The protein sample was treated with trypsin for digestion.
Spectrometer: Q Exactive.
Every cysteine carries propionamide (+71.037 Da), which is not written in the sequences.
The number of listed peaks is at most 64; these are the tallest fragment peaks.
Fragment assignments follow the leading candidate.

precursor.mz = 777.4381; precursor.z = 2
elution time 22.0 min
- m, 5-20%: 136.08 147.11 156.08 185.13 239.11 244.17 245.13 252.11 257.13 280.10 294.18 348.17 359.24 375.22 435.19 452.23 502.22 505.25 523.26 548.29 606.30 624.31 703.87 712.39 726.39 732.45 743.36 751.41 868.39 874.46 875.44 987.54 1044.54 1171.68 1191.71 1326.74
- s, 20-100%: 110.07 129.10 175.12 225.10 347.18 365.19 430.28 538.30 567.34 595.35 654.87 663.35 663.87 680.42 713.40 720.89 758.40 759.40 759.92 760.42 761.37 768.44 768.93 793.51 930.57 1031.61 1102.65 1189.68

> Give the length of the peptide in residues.
Residue count: 14.

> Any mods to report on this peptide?
None.

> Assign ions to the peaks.
175.12 y1, 359.24 y3, 430.28 y4, 567.34 y5, 680.42 y6, 793.51 y7, 930.57 y8, 1031.61 y9, 1102.65 y10, 1189.68 y11, 595.35 y11^2+, 1326.74 y12, 663.87 y12^2+, 720.89 y13^2+, 365.19 b3, 452.23 b4, 523.26 b5, 624.31 b6, 761.37 b7, 874.46 b8, 987.54 b9, 1171.68 y11-H2O, 654.87 y12-H2O^2+, 712.39 y13-NH3^2+, 347.18 b3-H2O, 348.17 b3-NH3, 505.25 b5-H2O, 606.30 b6-H2O, 743.36 b7-H2O, 768.44 precursor-H2O^2+, 768.93 precursor-NH3^2+, 185.13 internal AL, 225.10 internal HS, 239.11 internal TH, 252.11 internal NH, 110.07 imm H

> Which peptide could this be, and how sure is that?
LNHSATHLLHAALR
How sure: firm, 99%

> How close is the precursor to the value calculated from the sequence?
m/z (calc) = 777.4366; error = +1.9 ppm.

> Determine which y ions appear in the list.
y1, y3, y4, y5, y6, y7, y8, y9, y10, y11, y12 and y13.

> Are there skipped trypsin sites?
Missed cleavages: none.

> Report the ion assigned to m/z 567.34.
Ion: y5. m/z: 567.34. Corresponds to the last 5 residues (HAALR), charge 1+.